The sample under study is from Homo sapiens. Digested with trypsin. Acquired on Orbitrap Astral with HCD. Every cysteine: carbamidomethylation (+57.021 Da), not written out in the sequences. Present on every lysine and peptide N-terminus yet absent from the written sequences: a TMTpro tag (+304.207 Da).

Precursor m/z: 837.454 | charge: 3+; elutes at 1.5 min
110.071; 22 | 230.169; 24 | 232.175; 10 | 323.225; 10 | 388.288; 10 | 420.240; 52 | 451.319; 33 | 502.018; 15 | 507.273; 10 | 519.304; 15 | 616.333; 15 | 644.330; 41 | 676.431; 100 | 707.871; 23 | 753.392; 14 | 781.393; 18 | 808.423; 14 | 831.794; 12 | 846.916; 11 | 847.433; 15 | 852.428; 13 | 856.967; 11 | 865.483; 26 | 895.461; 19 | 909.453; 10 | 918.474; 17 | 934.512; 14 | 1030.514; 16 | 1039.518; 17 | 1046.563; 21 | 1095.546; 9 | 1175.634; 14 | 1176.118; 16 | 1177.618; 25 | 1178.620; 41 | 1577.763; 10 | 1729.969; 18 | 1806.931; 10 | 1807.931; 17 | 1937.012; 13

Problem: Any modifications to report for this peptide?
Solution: None to report.

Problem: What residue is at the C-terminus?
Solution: Lysine [K].

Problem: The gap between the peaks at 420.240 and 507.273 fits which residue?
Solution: For a gap of 87.033, the match is serine (S), with residue mass 87.032.

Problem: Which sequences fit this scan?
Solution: DSHHPARTAHYGSLPQK
How sure: almost certain, 99%

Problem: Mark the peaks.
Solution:
y1 451.319
y3 676.431
y13 1729.969
y13^2+ 865.483
b1 420.240
b2 507.273
b3 644.330
b4 781.393
b10^2+ 707.871
b11 1577.763
b16^2+ 1030.514
y13-NH3^2+ 856.967
b13-H2O^2+ 852.428
b14-NH3^2+ 909.453
a3 616.333
a4 753.392
p-NH3^3+ 831.794
Imm-H 110.071